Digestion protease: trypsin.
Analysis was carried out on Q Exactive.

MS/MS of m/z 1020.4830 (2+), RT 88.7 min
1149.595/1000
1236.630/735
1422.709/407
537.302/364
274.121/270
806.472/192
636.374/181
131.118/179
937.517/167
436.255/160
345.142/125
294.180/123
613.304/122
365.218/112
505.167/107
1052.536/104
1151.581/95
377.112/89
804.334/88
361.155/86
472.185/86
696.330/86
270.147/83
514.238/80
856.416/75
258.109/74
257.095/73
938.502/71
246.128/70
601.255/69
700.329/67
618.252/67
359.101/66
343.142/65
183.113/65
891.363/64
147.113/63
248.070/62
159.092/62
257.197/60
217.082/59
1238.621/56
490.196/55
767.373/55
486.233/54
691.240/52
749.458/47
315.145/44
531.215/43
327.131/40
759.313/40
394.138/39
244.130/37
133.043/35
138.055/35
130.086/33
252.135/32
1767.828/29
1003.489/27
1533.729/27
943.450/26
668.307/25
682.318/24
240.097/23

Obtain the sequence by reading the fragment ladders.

The 2+ precursor ion, m/z 1020.4830, has neutral mass 2038.951 Da.

Here is the y series, read from the C-terminus and starting from water plus a proton (19.018):
y1 147.113: +128.095 = K
y2 294.180: +147.067 = F
y3 365.218: +71.038 = A
y4 436.255: +71.037 = A
y5 537.302: +101.047 = T
y6 636.374: +99.072 = V
y7 749.458: +113.084 = L/I
y8 806.472: +57.014 = G
y9 937.517: +131.045 = M
y10 1052.536: +115.019 = D
y11 1149.595: +97.059 = P
y12 1236.630: +87.035 = S
y13 1422.709: +186.079 = W
What is left from the last y ion to MH+: 617.25 = a gap, left open

Take a proton (1.007) as the start and read the b series from the N-terminus:
b2 274.121: +273.114 = a gap consistent with C(+57.02) + L/I, or S + W
b3 361.155: +87.034 = S
b4 490.196: +129.041 = E
b5 618.252: +128.056 = Q
b6 804.334: +186.082 = W
b7 891.363: +87.029 = S

Result: <gap 273.114>SEQWSPDMGLVTAAFK, incomplete where a mass is shown. Each L may be isoleucine.

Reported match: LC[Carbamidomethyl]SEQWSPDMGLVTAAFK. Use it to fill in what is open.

LC[Carbamidomethyl] weighs 273.115, for the gap of 273.114.
The whole peptide comes to 2038.949 Da, against 2038.951 measured.

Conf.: confident
Ion assignments: 130.086 y1-NH3; 133.043 Imm-C(cam); 147.113 y1; 159.092 Imm-W; 217.082 SE internal; 240.097 EQ-H2O internal; 244.130 TAA internal; 246.128 a2; 248.070 C[Carbamidomethyl]S internal; 258.109 EQ internal; 274.121 b2; 294.180 y2; 315.145 QW internal; 327.131 SEQ-H2O internal; 343.142 b3-H2O; 345.142 SEQ internal; 359.101 C[Carbamidomethyl]SE-H2O internal; 361.155 b3; 365.218 y3; 377.112 C[Carbamidomethyl]SE internal; 436.255 y4; 472.185 b4-H2O; 490.196 b4; 505.167 C[Carbamidomethyl]SEQ internal; 531.215 SEQW internal; 537.302 y5; 613.304 PDMGLV internal; 618.252 b5; 636.374 y6; 749.458 y7; 767.373 y14-NH3++; 804.334 b6; 806.472 y8; 891.363 b7; 937.517 y9; 1052.536 y10; 1149.595 y11; 1236.630 y12; 1422.709 y13; 1533.729 y14-NH3